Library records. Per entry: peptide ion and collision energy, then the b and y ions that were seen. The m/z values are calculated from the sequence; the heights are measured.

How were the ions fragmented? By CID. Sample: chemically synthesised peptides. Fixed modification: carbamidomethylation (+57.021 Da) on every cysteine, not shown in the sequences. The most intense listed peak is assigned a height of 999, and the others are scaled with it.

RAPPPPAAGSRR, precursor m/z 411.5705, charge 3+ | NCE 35
163.103	89	b3++
175.119	285	y1+
211.629	518	b4++
228.146	303	b2+
238.140	36	y4++
260.156	482	b5++
273.659	107	y5++
308.682	268	b6++
309.178	89	y6++
325.198	518	b3+
331.220	143	y2+
344.200	196	b7++
357.704	196	y7++
379.719	89	b8++
406.230	500	y8++
418.252	89	y3+
422.251	161	b4+
451.746	54	b10++
454.757	321	y9++
475.274	535	y4+
503.283	999	y10++
519.304	89	b5+
529.796	553	b11++
538.802	624	y11++
546.311	196	y5+
617.348	107	y6+
687.394	89	b7+
714.401	196	y7+
758.431	18	b8+
811.453	36	y8+

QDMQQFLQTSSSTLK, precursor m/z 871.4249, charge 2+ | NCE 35
260.197	54	y2+
361.245	54	y3+
375.133	108	b3+
448.277	108	y4+
503.192	135	b4+
535.309	243	y5+
622.341	432	y6+
631.250	135	b5+
684.362	54	y12++
723.388	945	y7+
749.882	135	y13++
778.319	162	b6+
851.447	999	y8+
891.403	135	b7+
964.531	999	y9+
1019.461	189	b8+
1111.599	837	y10+
1120.509	81	b9+
1207.541	54	b10+
1239.658	459	y11+
1367.717	162	y12+
1498.757	81	y13+
1595.737	27	b14+

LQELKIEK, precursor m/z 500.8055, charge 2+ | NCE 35
147.113	20	y1+
242.150	270	b2+
276.155	30	y2+
371.193	140	b3+
389.239	90	y3+
444.263	210	y7++
484.277	70	b4+
517.334	70	y4+
612.372	40	b5+
630.419	200	y5+
725.456	70	b6+
759.461	999	y6+
854.498	160	b7+
887.520	40	y7+

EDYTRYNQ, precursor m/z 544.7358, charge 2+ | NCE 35
245.077	214	b2+
261.119	963	y2+
408.140	357	b3+
414.680	321	b6++
422.701	535	y6++
424.183	999	y3+
471.701	714	b7++
480.215	250	y7++
509.188	250	b4+
580.284	892	y4+
665.289	464	b5+
681.331	856	y5+
828.352	500	b6+
844.395	571	y6+
942.395	928	b7+
959.422	36	y7+

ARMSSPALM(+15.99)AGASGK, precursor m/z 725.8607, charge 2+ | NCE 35
291.166	333	y3+
419.225	333	y5+
490.262	666	y6+
533.250	666	b5+
630.303	333	b6+
637.297	666	y7+
690.342	333	y14++
701.340	333	b7+
814.424	999	b8+
918.471	666	y10+
961.459	666	b9+
1032.496	666	b10+
1160.555	999	b12+
1223.576	333	y13+
1247.587	666	b13+
1304.609	333	b14+

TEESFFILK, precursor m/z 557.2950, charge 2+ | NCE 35
231.098	360	b2+
260.197	50	y2+
360.140	80	b3+
373.281	50	y3+
447.172	30	b4+
506.771	20	y8++
520.349	100	y4+
667.418	90	y5+
741.309	10	b6+
754.450	290	y6+
854.393	30	b7+
883.492	999	y7+
967.477	30	b8+
1012.535	20	y8+

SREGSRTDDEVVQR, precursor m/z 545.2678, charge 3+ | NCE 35
175.119	50	y1+
244.140	40	b2+
259.122	20	b5++
303.178	30	y2+
337.172	70	b6++
373.183	60	b3+
387.696	10	b7++
402.246	130	y3+
430.204	40	b4+
445.210	649	b8++
481.233	40	y8++
501.314	200	y4+
502.723	999	b9++
517.237	50	b5+
559.283	20	y9++
567.245	160	b10++
602.799	50	y10++
616.779	240	b11++
630.357	559	y5+
631.310	430	y11++
666.313	310	b12++
695.831	190	y12++
730.342	360	b13++
745.384	380	y6+
860.411	40	y7+
961.458	40	y8+